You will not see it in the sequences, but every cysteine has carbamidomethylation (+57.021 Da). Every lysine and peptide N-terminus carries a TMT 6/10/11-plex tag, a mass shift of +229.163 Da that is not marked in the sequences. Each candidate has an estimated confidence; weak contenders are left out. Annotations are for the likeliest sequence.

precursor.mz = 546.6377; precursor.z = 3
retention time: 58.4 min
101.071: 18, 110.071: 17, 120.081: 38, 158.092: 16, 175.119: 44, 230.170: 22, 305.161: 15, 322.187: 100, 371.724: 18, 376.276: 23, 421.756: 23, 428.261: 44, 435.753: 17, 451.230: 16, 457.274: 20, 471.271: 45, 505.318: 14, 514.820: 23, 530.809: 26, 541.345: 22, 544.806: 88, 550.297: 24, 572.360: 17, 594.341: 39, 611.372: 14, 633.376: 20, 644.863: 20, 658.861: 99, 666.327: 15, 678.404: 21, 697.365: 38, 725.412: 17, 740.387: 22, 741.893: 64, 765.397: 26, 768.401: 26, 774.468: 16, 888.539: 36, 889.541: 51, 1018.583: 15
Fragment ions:
| m/z | ion |
|---|---|
| 175.12 | y1+ +R |
| 322.19 | y2+ +F |
| 451.23 | y3+ +E |
| 550.30 | y4+ +V |
| 697.37 | y5+ +F |
| 768.40 | y6+ +A |
| 371.72 | b4++ |
| 435.75 | b5++ +Q |
| 471.27 | b6++ +A |
| 544.81 | b7++ +F |
| 594.34 | b8++ +V |
| 658.86 | b9++ +E |
| 158.09 | y1-NH3+ |
| 305.16 | y2-NH3+ |
| 611.37 | b3-NH3+ |
| 725.41 | b4-NH3+ |
| 101.07 | Q immonium |
| 120.08 | F immonium |
| 230.17 | tag ion |
Top hit: LRENQAFVEFR, 99%
Modified residues: only the fixed ones
Molecular formula: C71[13C]4H117N20[15N]O20
Bonds covered: 7 of 10
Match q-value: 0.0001
Protein match: NIPSNAP domain-containing protein (NIPSNAP2, A0ABI7XNY6)
Location: 144-154
Observed mass: 1636.891 Da
Order not fixed by the main ion series: L1-N4

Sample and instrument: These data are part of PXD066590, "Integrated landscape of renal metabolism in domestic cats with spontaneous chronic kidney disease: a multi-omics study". Sample source (organism): Felis catus. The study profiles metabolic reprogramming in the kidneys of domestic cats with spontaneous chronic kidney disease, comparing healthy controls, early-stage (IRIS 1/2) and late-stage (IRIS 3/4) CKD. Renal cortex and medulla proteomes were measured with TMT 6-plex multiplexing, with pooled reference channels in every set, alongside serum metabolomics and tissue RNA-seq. Sample details: material: kidney medulla. Digestion: trypsin. The peptides were measured on Orbitrap Fusion Lumos.